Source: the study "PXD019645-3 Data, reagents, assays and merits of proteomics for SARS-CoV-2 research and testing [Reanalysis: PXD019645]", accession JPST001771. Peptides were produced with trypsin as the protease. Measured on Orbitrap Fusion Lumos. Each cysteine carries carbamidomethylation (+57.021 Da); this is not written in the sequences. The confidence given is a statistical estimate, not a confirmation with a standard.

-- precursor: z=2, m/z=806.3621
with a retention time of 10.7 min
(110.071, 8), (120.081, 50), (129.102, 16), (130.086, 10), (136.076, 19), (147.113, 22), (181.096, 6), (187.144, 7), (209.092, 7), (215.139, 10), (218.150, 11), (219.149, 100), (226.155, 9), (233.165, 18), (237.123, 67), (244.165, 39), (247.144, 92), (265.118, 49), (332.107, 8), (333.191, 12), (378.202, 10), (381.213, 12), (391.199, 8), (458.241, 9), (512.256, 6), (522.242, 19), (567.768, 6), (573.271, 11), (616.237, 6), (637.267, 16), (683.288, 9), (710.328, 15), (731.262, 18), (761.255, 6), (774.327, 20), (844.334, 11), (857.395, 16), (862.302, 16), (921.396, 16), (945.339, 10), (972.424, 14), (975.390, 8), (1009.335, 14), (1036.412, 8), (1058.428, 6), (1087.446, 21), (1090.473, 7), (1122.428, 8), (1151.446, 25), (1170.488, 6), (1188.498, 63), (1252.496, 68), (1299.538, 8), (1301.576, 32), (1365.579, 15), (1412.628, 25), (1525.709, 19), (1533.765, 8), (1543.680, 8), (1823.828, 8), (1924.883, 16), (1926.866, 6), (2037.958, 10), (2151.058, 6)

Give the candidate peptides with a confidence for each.
VFITDDFHDMM(ox)PK
Chance of being right: 95%
Other candidates: VFITDDFHDM(ox)MPK 5%
The site of the modification is ambiguous.

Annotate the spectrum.
110.07 -> imm H | 120.08 -> imm F | 129.10 -> y1-H2O+ | 130.09 -> y1-NH3+ | 147.11 -> y1+ | 187.14 -> int IT-CO | 215.14 -> int IT | 219.15 -> a2+ | 226.16 -> y2-H2O+ | 244.17 -> y2+ | 247.14 -> b2+ | 332.11 -> int TDD | 391.20 -> y3+ | 458.24 -> y4-CH4SO+ | 522.24 -> y4+ | 573.27 -> y5-CH4SO+ | 637.27 -> y5+ | 683.29 -> y11++ | 710.33 -> y6-CH4SO+ | 774.33 -> y6+ | 857.40 -> y7-CH4SO+ | 921.40 -> y7+ | 972.42 -> y8-CH4SO+ | 1036.41 -> y8+ | 1087.45 -> y9-CH4SO+ | 1090.47 -> b9+ | 1151.45 -> y9+ | 1188.50 -> y10-CH4SO+ | 1252.50 -> y10+ | 1301.58 -> y11-CH4SO+ | 1365.58 -> y11+

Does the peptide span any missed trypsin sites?
No, none.

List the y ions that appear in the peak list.
y1, y2, y3, y4, y5, y6, y7, y8, y9, y10 and y11.

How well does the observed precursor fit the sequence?
A theoretical m/z of 806.3627 puts the error at -0.8 ppm.